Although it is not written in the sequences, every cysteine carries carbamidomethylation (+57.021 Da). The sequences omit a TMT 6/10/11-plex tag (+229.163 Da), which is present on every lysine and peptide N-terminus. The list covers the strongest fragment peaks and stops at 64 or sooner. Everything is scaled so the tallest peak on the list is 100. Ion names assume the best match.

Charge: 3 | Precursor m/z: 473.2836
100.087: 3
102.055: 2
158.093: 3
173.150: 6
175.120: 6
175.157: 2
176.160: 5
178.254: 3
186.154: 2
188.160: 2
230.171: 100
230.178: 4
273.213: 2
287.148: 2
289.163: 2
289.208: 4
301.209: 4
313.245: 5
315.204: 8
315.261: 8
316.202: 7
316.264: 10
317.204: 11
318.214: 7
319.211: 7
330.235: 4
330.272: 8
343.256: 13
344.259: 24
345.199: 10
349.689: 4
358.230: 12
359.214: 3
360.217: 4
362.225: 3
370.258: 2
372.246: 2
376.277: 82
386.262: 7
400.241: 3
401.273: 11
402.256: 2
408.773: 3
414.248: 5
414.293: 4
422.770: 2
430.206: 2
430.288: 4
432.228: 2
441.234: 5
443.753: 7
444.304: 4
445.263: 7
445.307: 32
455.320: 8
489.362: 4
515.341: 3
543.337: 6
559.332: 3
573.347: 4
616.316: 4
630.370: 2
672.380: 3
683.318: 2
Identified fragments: E immonium 102.055, tag ion 230.171, a1 273.213, b1 301.209, y1 376.277, b2 414.293, y2 489.362, a3 515.341, b3 543.337, b4 672.380
Rank 1: ALEEQELK
Reliability: 98%
PTMs: only the fixed ones
Monoisotopic mass: 1416.8230 Da
Intensity explained: 40%
Bond coverage: 6 of 7
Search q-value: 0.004
Source protein: PSP1 domain protein (Dhaf_0062, B8FY26)
Organism: Desulfitobacterium hafniense

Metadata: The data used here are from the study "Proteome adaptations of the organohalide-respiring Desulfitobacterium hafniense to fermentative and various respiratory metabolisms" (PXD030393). The sample is from Desulfitobacterium hafniense DCB-2. Recorded for this sample: strain: DCB-2; material: cells; extract: OFF-Gel peptide fraction; fraction: 01. The digestion used trypsin. MS/MS on Orbitrap Fusion Lumos, fragmentation by HCD.